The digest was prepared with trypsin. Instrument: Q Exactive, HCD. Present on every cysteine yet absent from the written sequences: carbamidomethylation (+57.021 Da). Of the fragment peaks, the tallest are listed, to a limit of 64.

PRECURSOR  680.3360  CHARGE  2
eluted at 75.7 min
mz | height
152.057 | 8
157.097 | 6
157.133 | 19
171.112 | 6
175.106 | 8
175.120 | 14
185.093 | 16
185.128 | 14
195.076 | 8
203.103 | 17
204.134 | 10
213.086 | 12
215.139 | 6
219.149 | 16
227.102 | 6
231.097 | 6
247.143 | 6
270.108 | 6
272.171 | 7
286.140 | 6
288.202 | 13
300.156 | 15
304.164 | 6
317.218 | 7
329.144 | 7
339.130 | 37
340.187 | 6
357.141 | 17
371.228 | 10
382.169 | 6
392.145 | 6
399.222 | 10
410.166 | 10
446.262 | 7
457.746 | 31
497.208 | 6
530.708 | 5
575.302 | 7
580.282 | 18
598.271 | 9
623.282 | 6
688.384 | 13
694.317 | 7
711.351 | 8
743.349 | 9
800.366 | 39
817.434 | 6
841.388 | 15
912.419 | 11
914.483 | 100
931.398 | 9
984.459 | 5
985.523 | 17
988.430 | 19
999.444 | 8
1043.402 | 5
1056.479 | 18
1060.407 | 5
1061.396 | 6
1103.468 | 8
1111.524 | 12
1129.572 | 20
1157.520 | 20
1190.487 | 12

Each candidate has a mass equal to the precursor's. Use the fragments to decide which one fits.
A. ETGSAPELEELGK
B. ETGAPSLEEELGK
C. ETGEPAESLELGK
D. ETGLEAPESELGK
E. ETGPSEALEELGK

Result: A, ETGSAPELEELGK.

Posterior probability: 99%
Fragment assignments: 203.103 -> a2, 204.134 -> y2, 213.086 -> b2-H2O, 231.097 -> b2, 270.108 -> b3-H2O, 300.156 -> int ELG, 317.218 -> y3, 340.187 -> int PEL, 357.141 -> b4-H2O, 446.262 -> y4, 457.746 -> y8 2+, 575.302 -> y5, 598.271 -> int PELEE, 688.384 -> y6, 711.351 -> int PELEEL, 817.434 -> y7, 914.483 -> y8, 985.523 -> y9, 1129.572 -> y11